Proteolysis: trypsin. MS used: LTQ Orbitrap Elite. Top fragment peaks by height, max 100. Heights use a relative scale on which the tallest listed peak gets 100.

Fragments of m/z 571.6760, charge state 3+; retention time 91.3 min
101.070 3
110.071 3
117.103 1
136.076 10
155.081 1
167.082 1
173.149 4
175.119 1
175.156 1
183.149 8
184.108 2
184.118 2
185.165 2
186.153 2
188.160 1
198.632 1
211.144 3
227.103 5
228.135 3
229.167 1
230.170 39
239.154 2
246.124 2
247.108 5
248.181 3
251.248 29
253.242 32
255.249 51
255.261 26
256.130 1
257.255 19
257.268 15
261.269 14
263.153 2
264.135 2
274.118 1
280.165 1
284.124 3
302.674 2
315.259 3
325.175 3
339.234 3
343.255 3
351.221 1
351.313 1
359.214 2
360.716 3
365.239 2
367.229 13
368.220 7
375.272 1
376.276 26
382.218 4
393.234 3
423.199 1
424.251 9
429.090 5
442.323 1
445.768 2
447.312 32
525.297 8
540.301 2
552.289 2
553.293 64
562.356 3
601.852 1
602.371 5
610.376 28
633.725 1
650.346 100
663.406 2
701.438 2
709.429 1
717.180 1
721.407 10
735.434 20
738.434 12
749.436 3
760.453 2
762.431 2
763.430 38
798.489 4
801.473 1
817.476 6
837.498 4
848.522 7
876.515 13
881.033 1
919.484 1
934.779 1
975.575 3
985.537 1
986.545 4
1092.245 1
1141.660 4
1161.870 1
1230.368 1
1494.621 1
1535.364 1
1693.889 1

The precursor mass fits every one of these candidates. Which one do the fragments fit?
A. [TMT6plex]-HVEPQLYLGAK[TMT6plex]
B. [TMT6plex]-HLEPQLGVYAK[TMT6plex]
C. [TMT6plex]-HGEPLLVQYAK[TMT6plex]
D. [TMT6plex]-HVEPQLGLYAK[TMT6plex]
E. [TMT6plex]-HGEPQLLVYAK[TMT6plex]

C, i.e. [TMT6plex]-HGEPLLVQYAK[TMT6plex].

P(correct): 0.99
Assignments: 376.276 -> y1, 447.312 -> y2, 610.376 -> y3, 738.434 -> y4, 837.498 -> y5, 367.229 -> b1, 184.118 -> b1++, 424.251 -> b2, 553.293 -> b3, 650.346 -> b4, 763.430 -> b5, 382.218 -> b5++, 876.515 -> b6, 975.575 -> b7, 721.407 -> y4-NH3, 339.234 -> a1, 525.297 -> a3, 735.434 -> a5, 848.522 -> a6, 183.149 -> int(PL-CO), 211.144 -> int(PL), 227.103 -> int(EP), 228.135 -> int(VQ), 284.124 -> int(GEP), 101.070 -> imm(Q), 110.071 -> imm(H), 136.076 -> imm(Y), 230.170 -> intact tag